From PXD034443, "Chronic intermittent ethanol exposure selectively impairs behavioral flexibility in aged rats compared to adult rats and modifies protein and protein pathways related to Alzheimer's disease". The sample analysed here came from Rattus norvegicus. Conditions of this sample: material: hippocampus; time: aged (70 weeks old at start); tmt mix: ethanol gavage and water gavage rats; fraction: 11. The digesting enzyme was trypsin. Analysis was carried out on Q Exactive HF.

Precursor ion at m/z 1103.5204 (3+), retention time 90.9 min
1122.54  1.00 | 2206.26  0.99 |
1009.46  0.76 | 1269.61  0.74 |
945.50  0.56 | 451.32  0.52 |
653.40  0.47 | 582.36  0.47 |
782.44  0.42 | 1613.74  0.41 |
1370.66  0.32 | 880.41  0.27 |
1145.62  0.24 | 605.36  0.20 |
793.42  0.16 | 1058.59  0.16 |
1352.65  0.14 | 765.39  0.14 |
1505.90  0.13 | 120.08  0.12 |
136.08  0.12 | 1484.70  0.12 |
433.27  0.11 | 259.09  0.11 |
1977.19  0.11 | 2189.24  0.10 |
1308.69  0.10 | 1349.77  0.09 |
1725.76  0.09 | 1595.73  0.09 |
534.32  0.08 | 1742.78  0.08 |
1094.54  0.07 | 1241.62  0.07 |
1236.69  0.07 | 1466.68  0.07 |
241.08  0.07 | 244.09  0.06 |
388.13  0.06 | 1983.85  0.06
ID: (tmtpro)-QTAC(cam)DELFTNEEEEYSLYEAMK(tmtpro)
Match confidence: firm, 99%
Elemental formula: C131[13C]14H220N28[15N]4O51S2 | Calculated mass: 3307.5398 Da | Precursor error: -0.1 ppm | Share of listed intensity explained: 83% | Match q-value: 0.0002 | Protein's organism: Rattus norvegicus | Stretches of unproven order: none
Identified fragments: 120.08 = Imm-F, 136.08 = Imm-Y, 241.08 = int EE-H2O, 244.09 = int NE, 259.09 = int EE, 388.13 = int EEE, 433.27 = b1, 451.32 = y1, 534.32 = b2, 582.36 = y2, 605.36 = b3, 653.40 = y3, 765.39 = b4, 782.44 = y4, 880.41 = b5, 945.50 = y5, 1009.46 = b6, 1058.59 = y6, 1094.54 = a7, 1122.54 = b7, 1145.62 = y7, 1241.62 = a8, 1269.61 = b8, 1308.69 = y8, 1352.65 = b9-H2O, 1370.66 = b9, 1466.68 = b10-H2O, 1484.70 = b10, 1595.73 = b11-H2O, 1613.74 = b11, 1725.76 = b12-NH3, 1742.78 = b12, 1983.85 = b14-NH3